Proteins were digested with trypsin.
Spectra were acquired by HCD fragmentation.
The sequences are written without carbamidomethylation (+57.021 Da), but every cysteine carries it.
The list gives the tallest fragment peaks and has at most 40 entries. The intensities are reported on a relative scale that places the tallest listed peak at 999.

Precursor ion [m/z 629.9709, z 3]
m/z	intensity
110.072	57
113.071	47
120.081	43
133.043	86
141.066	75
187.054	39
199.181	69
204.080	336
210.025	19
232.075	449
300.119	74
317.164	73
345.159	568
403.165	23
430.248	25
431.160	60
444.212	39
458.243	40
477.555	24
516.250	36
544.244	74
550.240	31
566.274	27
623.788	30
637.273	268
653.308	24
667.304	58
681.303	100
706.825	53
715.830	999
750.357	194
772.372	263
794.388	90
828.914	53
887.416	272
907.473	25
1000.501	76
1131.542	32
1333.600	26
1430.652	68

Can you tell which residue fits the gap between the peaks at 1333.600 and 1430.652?
Taking the difference yields 97.052, in agreement with proline (P), residue mass 97.053.

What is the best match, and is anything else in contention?
CAIIPSDMLHISTNCR
Probability correct: 99%

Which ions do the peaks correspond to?
- 110.072: imm H
- 133.043: a1
- 204.080: a2
- 232.075: b2
- 300.119: internal-PSD
- 317.164: a3
- 345.159: b3
- 430.248: a4
- 431.160: internal-PSDM
- 444.212: y7²⁺
- 458.243: b4
- 544.244: internal-PSDML
- 550.240: y4
- 566.274: y9²⁺
- 623.788: y10²⁺
- 637.273: y5
- 667.304: y11²⁺
- 681.303: internal-PSDMLH
- 706.825: y12-H2O²⁺
- 715.830: y12²⁺
- 750.357: y6
- 772.372: y13²⁺
- 828.914: y14²⁺
- 887.416: y7
- 1000.501: y8
- 1131.542: y9
- 1333.600: y11
- 1430.652: y12

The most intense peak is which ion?
For m/z 715.830, the assignment is y12²⁺: the last 12 residues (PSDMLHISTNCR), charge 2+.

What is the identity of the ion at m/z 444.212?
The peak at m/z 444.212 is y7²⁺: the last 7 residues (HISTNCR), charge 2+.

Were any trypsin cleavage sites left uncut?
Missed cleavages: none.

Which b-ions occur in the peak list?
b2, b3 and b4.